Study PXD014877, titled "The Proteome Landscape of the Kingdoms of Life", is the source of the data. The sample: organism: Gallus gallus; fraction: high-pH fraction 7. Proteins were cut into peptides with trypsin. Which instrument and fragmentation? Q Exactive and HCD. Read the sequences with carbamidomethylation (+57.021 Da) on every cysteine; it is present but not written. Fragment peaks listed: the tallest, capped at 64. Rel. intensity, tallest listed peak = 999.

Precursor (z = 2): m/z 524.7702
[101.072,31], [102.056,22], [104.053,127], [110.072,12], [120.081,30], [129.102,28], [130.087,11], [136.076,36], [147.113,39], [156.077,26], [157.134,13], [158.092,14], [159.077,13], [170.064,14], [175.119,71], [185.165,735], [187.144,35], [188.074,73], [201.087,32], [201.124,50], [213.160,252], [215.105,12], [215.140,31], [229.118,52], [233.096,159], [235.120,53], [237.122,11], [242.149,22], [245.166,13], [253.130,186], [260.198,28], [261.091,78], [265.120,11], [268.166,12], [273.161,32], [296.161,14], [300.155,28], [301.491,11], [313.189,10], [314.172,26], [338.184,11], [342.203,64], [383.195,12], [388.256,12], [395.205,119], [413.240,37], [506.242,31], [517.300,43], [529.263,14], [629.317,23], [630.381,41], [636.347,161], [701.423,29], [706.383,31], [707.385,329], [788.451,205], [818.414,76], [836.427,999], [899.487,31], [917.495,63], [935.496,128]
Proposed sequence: MESALEQLK
Confidence: firm
Calculated monoisotopic mass: 1047.5270 Da; Mass error: -1.1 ppm; Share of listed intensity explained: 19%; Cleavages seen: 8 of 8; Stretches of unproven order: none
Peak identities:
ion	m/z
y1	147.11
y2	260.20
y3	388.26
y4	517.30
y5	630.38
y6	701.42
y7	788.45
y8	917.50
b2	261.09
y1-H2O	129.10
y1-NH3	130.09
y8-H2O	899.49
a2	233.10
imm(Q)	101.07
imm(E)	102.06
imm(M)	104.05